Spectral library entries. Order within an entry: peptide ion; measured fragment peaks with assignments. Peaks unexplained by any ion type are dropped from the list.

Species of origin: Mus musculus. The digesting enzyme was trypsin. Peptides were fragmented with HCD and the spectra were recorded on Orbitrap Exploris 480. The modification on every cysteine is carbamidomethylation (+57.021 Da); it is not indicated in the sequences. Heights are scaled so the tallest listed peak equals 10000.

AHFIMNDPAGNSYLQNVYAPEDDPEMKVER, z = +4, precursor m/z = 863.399
(110.071,4598) immonium H;(120.081,1260) immonium F;(136.076,8031) immonium Y;(169.097,1201) PA internal;(175.119,1763) y1;
(186.124,1786) NV-CO internal;(209.104,3502) b2;(214.119,1119) NV internal;(227.102,1436) PE internal;(242.150,1429) LQ internal;
(243.108,1375) QN internal;(342.132,1076) PED internal;(356.170,4300) b3;(377.184,1063) NVY internal;(444.734,1768) y7++;
(457.156,3176) PEDD internal;(463.714,1124) b8++;(600.292,1337) b5;(619.273,1320) b12-H2O++;(628.276,1256) b12++;
(662.368,1259) y5;(672.809,10000) y11++;(699.808,2376) y12-NH3++;(708.326,2733) y12++;(714.339,1480) b6;
(789.859,1827) y13++;(790.356,2222) y13++ isotope;(829.365,5728) b7;(888.460,9050) y7;(997.453,1276) b9;
(1003.492,1933) y8;(1054.474,1142) b10;(1118.514,1698) y9;(1247.551,1110) y10;(1344.610,8211) y11;
(1415.660,2153) y12;(1578.700,1327) y13
Conf.: high